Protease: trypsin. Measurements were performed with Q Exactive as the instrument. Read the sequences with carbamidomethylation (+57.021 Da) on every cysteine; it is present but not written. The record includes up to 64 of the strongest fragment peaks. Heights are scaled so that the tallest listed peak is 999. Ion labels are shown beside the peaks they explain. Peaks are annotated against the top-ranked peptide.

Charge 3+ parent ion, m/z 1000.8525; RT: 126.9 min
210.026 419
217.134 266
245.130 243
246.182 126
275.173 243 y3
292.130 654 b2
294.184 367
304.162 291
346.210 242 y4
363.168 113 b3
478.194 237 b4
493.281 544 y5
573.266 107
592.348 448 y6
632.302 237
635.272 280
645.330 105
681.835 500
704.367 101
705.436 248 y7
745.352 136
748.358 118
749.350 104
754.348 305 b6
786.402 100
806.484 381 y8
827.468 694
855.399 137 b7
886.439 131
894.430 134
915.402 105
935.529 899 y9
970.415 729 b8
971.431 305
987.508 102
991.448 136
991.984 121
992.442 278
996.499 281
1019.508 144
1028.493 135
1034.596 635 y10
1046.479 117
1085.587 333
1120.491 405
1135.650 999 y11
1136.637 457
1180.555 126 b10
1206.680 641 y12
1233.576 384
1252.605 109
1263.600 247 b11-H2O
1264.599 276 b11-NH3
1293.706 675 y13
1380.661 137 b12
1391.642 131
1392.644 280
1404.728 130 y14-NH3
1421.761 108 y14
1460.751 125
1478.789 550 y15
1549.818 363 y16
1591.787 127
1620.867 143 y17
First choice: YQADYLTDPITVAAGQSATVETLVFAGAK (probable)
Modifications: none
Formula: C135H210N32O45
Theoretical neutral mass: 2999.5128 Da
Intensity explained: 54%
Bonds covered: 22 of 28
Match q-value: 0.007
Precursor neutral mass: 2999.536 Da
Order not fixed by the main ion series: Y1-Q2, Y5-L6, P9-I10, T11-V12, G27-K29